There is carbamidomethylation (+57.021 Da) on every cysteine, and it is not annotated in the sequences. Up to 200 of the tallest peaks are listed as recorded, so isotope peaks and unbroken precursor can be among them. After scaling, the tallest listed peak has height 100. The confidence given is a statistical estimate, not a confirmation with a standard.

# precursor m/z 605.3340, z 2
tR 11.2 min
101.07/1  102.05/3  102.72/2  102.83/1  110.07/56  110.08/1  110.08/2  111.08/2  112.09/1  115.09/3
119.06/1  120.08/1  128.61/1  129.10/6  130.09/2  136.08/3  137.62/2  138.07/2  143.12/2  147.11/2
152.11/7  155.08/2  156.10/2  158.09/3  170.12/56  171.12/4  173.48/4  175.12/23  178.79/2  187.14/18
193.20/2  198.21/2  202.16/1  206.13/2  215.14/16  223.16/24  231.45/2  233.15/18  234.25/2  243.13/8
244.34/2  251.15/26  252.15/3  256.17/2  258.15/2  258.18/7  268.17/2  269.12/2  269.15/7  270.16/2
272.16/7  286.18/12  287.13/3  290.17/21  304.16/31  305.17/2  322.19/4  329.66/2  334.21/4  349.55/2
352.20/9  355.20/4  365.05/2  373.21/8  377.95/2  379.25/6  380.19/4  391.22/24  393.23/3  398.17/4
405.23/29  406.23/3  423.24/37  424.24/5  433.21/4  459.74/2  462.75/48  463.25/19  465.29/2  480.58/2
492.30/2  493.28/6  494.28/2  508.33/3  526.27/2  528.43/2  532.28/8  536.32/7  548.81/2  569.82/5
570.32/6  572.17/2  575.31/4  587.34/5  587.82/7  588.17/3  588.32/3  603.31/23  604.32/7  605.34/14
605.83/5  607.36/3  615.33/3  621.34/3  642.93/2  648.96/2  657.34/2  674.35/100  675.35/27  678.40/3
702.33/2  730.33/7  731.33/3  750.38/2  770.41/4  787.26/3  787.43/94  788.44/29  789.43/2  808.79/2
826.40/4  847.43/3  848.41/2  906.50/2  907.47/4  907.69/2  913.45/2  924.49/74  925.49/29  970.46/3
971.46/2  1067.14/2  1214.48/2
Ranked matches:
1. AK(hib)HLAAVEER, 90%
Formula: C52H88N16O17
Monoisotopic mass: 1208.6513 Da
Cleavages seen: 9 of 9
Observed mass: 1208.653 Da
Order not shown by the fragments: none
Marked peaks:
102.05  imm(E)
110.07  imm(H)
111.08  imm(H) isotope
112.09  imm(R-NH3)
158.09  y_1-NH3
175.12  y_1
223.16  internal HL-CO
251.15  internal HL
252.15  internal HL isotope
256.17  internal LAA
258.18  a_2
268.17  b_2-H2O
269.15  b_2-NH3
286.18  b_2
287.13  y_2-NH3
304.16  y_2
305.17  y_2 isotope
322.19  internal HLA
352.20  internal K(hib)H
393.23  internal HLAA
405.23  b_3-H2O
406.23  b_3-H2O isotope
423.24  b_3
424.24  b_3 isotope
433.21  y_3
462.75  y_8++
463.25  y_8++ isotope
465.29  internal K(hib)HL
508.33  a_4
532.28  y_4
536.32  b_4
569.82  y_9++
570.32  y_9++ isotope
603.31  y_5
604.32  y_5 isotope
605.34  prec++
607.36  b_5
674.35  y_6
675.35  y_6 isotope
678.40  b_6
770.41  y_7-NH3
787.43  y_7
788.44  y_7 isotope
906.50  b_8
907.47  y_8-NH3
924.49  y_8
925.49  y_8 isotope

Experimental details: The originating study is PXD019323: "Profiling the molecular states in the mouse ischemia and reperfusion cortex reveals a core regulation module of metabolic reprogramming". Organism: Mus musculus. The peptides come from proteins digested with trypsin. Fragmentation: HCD; instrument: Q Exactive Plus.